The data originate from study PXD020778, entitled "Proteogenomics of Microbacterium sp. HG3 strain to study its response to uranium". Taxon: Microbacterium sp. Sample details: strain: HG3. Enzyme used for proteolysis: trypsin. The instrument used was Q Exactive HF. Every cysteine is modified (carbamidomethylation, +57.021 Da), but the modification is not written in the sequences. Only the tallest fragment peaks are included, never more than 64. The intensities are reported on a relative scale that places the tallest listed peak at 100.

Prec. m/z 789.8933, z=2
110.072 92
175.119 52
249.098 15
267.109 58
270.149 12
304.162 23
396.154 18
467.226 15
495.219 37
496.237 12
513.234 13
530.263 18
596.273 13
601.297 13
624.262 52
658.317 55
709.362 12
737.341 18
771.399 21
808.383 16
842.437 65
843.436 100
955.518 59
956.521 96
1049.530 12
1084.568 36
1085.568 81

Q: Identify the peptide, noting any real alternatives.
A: LDEHEIALGAPEER, probability 0.99

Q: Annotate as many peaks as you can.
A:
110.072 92 imm H
175.119 52 y1
249.098 15 int. EH-H2O
267.109 58 int. EH
270.149 12 none
304.162 23 y2
396.154 18 int. EHE
467.226 15 a4
495.219 37 b4
496.237 12 none
513.234 13 y4-NH3
530.263 18 y4
596.273 13 none
601.297 13 y5
624.262 52 b5
658.317 55 y6
709.362 12 none
737.341 18 b6
771.399 21 y7
808.383 16 b7
842.437 65 y8
843.436 100 none
955.518 59 y9
956.521 96 none
1049.530 12 b10
1084.568 36 y10
1085.568 81 none

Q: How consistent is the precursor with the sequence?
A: A theoretical m/z of 789.8916 puts the error at +2.2 ppm.

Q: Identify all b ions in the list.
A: b4, b5, b6, b7 and b10.